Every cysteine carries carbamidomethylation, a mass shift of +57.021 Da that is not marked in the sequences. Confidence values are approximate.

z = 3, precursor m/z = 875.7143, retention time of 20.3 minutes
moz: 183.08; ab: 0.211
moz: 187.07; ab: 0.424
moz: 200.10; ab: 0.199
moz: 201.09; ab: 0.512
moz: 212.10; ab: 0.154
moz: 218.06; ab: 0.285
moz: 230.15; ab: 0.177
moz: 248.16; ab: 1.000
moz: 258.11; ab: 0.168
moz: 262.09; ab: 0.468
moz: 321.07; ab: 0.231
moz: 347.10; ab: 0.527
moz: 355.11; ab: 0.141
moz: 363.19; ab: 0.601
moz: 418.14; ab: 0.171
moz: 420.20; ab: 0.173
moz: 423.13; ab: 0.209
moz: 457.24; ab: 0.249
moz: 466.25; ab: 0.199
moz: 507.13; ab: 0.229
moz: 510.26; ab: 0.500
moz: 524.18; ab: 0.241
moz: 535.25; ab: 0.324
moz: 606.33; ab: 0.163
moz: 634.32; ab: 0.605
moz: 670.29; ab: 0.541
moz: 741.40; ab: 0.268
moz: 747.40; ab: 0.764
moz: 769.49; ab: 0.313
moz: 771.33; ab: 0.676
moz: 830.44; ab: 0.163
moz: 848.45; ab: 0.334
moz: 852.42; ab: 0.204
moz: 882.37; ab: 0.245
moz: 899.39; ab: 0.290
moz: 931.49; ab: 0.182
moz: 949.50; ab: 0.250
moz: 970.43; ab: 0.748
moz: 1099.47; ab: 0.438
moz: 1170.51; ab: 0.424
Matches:
- KGYGEVLTTCCGEAEAQTCFDTK: 0.99
Elemental formula: C108H169N29O41S3; Monoisotopic mass: 2624.1193 Da; Share of listed intensity explained: 89%; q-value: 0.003; Measured neutral mass: 2624.121 Da; Order taken from the database: K1-E5, C10-E13, T22-K23
Fragment matches:
  183.08 internal EA-18
  187.07 internal GE
  200.10 internal AQ
  201.09 internal EA
  218.06 internal CG
  230.15 y(2)-18
  248.16 y(2)
  258.11 internal GEA
  262.09 internal TC
  321.07 internal CC
  347.10 internal CGE
  363.19 y(3)
  418.14 internal CGEA
  423.13 internal CFD
  466.25 b(9)-18^2
  507.13 internal CCGE
  510.26 y(4)
  524.18 internal TCFD
  535.25 b(5)
  606.33 a(6)
  634.32 b(6)
  670.29 y(5)
  747.40 b(7)
  771.33 y(6)
  830.44 b(8)-18
  848.45 b(8)
  882.37 y(7)-17
  899.39 y(7)
  931.49 b(9)-18
  949.50 b(9)
  970.43 y(8)
  1099.47 y(9)
  1170.51 y(10)

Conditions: Digestion: trypsin. MS instrument: Q Exactive | fragmentation: HCD.